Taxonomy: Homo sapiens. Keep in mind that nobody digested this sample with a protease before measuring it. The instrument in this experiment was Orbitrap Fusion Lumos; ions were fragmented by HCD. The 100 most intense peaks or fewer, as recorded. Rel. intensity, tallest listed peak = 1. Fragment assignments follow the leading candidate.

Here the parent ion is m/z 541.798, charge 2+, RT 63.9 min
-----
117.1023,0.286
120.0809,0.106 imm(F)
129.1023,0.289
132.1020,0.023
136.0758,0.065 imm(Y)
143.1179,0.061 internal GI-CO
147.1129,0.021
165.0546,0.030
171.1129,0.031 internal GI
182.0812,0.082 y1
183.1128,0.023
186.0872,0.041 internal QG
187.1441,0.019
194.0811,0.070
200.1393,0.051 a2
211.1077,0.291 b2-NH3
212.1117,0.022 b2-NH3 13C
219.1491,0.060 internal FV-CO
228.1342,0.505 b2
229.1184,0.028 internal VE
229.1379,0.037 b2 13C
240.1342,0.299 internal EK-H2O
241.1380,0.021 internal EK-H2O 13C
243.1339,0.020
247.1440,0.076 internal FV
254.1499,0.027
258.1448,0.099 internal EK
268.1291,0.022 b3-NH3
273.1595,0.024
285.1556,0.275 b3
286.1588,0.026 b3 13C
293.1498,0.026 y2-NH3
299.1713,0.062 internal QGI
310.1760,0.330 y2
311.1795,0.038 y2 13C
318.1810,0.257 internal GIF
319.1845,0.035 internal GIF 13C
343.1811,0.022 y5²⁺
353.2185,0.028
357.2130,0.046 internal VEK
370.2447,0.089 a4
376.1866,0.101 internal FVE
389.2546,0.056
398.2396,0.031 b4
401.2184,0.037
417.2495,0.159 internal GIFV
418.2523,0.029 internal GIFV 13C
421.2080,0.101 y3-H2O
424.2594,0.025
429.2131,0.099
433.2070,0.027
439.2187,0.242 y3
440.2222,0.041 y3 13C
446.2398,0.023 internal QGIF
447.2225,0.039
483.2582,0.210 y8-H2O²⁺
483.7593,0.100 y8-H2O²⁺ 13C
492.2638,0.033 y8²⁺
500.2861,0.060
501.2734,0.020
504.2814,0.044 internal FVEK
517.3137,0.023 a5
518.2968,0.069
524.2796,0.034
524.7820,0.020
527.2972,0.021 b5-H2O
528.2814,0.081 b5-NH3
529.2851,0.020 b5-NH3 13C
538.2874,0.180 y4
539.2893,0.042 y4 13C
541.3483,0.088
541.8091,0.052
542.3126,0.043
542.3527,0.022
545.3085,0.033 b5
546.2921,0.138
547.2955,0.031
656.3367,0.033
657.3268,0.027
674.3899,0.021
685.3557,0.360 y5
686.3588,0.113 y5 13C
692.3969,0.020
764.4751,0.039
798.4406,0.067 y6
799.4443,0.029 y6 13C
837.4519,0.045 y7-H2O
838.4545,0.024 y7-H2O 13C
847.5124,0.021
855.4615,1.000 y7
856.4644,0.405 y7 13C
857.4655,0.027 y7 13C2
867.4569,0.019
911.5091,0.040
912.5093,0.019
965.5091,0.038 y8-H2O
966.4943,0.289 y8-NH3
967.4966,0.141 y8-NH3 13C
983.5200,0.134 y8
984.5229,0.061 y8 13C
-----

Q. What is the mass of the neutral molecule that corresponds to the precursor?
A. Multiplying (m/z − 1.00728) by 2 gives a neutral mass of 1081.581 Da.

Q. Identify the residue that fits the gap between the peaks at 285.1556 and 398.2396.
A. For a gap of 113.0840, the match is leucine or isoleucine (L/I), with residue mass 113.0841.

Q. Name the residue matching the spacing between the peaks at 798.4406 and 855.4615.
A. The difference is 57.0209, which corresponds to glycine (G), residue mass 57.0215.

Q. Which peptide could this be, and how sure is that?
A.
1) VQGIFVEKY (confidence 99%)